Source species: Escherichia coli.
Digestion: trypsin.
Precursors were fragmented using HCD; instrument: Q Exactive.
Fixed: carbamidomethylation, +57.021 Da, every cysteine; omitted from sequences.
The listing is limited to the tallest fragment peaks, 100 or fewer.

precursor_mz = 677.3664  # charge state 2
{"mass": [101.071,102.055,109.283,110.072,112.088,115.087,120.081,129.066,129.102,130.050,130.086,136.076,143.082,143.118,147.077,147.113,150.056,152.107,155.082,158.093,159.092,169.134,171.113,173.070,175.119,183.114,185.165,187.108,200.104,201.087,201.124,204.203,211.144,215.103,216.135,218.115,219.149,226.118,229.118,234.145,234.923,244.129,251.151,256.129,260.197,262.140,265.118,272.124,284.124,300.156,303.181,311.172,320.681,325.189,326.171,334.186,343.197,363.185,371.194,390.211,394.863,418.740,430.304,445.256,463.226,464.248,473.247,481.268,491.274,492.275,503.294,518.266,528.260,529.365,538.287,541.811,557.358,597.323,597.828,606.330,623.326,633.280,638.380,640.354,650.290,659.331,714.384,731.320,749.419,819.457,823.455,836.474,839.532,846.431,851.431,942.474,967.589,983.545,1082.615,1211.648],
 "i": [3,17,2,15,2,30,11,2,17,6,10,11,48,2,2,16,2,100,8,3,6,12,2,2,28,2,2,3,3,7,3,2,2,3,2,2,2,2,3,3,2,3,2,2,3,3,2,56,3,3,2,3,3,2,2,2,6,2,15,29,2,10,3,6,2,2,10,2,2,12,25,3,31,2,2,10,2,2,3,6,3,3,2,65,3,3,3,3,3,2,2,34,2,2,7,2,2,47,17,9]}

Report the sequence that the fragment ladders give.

At charge 2+, a precursor m/z of 677.3664 gives a neutral mass of 1352.718 Da.

The y series goes from the C-terminus, and its starting value is water plus a proton (19.018):
y1 175.119: +156.101 = R
y2 303.181: +128.062 = Q
y3 390.211: +87.030 = S
y4 503.294: +113.083 = L/I
y5 640.354: +137.060 = H
y 836.474: +196.120 = a gap that could be P + V
y 983.545: +147.071 = F
y 1082.615: +99.070 = V
y 1211.648: +129.033 = E
The whole peptide (MH+) lies 142.08 above the last y ion, matching tentatively A + A

b ions, from the N-terminus, starting at a proton (1.007):
b2 143.082: +142.075 = tentatively A + A
b3 272.124: +129.042 = E
b4 371.194: +99.070 = V
b5 518.266: +147.072 = F
b 714.384: +196.118 = a gap that could be P + V

The steps fix <gap 142.075>EVF<gap 196.118>HLSQR, where a mass stands for residues that they leave open. Leu and Ile weigh the same, so both are written L.

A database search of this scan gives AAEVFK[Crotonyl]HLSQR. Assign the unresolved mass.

- AA: calculated 142.074, observed 142.075
- K[Crotonyl]: calculated 196.121, observed 196.118
The peptide's calculated mass is 1352.720 Da.

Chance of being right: 99%
Fragment matches: imm(Q) (101.071), imm(E) (102.055), imm(H) (110.072), imm(R-NH3) (112.088), a2 (115.087), imm(F) (120.081), b2 (143.082), y1-NH3 (158.093), y1 (175.119), int LS-H2O (183.114), int AE (201.087), int LS (201.124), int EV (229.118), a3 (244.129), int HL (251.151), b3 (272.124), int AEV (300.156), y2 (303.181), y5 2+ (320.681), int K[Crotonyl]H (334.186), a4 (343.197), b4 (371.194), y3 (390.211), y6 2+ (418.740), y7 2+ (492.275), y4 (503.294), b5 (518.266), y8 2+ (541.811), y9-H2O 2+ (597.323), y9-H2O 2+ 13C (597.828), y9 2+ (606.330), y5-NH3 (623.326), y5 (640.354), b6 (714.384), y6-NH3 (819.457), y6 (836.474), y7 (983.545), y8 (1082.615), y9 (1211.648)